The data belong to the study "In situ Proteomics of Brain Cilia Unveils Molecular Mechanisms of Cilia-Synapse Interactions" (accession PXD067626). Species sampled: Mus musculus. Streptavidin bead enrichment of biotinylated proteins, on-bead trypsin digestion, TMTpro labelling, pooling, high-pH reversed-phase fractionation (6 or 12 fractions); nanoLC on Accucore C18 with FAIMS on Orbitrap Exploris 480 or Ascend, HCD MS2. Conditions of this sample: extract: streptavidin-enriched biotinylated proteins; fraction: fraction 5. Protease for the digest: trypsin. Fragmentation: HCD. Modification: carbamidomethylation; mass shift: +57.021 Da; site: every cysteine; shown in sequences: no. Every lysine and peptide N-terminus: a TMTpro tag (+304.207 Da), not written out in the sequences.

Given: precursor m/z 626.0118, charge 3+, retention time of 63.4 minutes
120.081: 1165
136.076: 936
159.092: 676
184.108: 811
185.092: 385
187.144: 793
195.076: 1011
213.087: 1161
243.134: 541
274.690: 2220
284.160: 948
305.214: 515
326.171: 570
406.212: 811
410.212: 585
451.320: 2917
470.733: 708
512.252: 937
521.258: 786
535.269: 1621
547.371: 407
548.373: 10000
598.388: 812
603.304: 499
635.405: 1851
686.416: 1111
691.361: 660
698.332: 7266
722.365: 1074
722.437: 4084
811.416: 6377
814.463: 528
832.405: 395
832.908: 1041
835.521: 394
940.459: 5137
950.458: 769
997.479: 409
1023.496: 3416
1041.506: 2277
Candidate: DDYLETLSSPK
Confidence in the match: near certain, 99%
Modified residues: only the fixed ones
Monoisotopic mass: 1875.0123 Da
Precursor error: +0.7 ppm
Bond coverage: 9 of 10
Protein match: SH3-containing GRB2-like protein 3-interacting protein 1 (Sgip1, Q8VD37)
Protein positions: 390-400
Residues the ladder does not order: D1-D2
Marked peaks:
451.320: y_1
548.373: y_2
274.690: y_2^2
635.405: y_3
722.437: y_4
835.521: y_5
535.269: b_2
698.332: b_3
811.416: b_4
940.459: b_5
1041.506: b_6
1023.496: b_6-18
185.092: int(SP)
243.134: int(LE)
136.076: immonium Y
305.214: intact tag